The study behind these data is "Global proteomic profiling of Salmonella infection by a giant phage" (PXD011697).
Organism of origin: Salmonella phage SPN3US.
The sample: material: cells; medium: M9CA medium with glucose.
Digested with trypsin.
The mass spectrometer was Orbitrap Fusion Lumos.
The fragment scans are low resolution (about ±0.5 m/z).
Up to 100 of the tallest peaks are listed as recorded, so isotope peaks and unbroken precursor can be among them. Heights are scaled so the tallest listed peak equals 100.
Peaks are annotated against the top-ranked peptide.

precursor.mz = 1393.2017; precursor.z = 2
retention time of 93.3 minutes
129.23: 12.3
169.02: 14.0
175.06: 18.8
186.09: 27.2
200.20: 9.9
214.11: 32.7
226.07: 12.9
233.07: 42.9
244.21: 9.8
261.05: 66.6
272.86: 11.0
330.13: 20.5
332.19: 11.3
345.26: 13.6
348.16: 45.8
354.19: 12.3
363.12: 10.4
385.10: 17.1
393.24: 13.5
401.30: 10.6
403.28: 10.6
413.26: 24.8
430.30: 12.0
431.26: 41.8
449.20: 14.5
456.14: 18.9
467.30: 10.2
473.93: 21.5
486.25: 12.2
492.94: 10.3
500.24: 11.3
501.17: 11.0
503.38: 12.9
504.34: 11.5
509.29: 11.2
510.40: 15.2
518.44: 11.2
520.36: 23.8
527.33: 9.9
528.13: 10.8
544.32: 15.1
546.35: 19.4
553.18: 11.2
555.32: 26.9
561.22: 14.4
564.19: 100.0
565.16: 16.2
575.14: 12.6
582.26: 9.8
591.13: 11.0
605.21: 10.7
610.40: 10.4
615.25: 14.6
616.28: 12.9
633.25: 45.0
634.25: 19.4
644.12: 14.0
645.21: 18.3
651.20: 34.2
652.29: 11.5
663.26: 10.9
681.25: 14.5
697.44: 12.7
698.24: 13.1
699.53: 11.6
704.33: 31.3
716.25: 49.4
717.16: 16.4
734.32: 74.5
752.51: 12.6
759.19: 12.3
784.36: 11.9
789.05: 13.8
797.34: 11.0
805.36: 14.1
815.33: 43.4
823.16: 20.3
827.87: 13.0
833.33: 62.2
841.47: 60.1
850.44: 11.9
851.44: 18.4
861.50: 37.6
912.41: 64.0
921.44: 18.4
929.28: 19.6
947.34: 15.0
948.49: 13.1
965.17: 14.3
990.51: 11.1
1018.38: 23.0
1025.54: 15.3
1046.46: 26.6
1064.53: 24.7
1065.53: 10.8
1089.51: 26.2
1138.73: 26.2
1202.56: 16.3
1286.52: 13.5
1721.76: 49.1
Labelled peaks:
261.05  y2+ +NK
520.36  y4+ +QM
633.25  y5+ +L
704.33  y6+ +A
841.47  y7+ +H
912.41  y8+ +A
1025.54  y9+ +I
1138.73  y10+ +L
1721.76  y17+
861.50  y17++
214.11  b2+ +NV
561.22  b5+ +PYS
1064.53  b10+
615.25  y5-H2O+
456.14  b4-H2O+
544.32  b5-NH3+
645.21  b6-NH3+
759.19  b7-H2O+
947.34  b9-H2O+
1046.46  b10-H2O+
186.09  a2+
1286.52  b13-NH3+ or y25++
1065.53  b10+ isotope
Shortlist: {"NVPYSTDSTVPAASAGELIAHALQMNK": 0.99}
PTMs: none | Molecular formula: C120H193N33O41S | Intensity explained: 31% | Cleavages seen: 11 of 26 | Observed mass: 2784.389 Da | Order not shown by the fragments: N1-V2, P3-S5, T6-V10, P11-E17, Q24-M25, N26-K27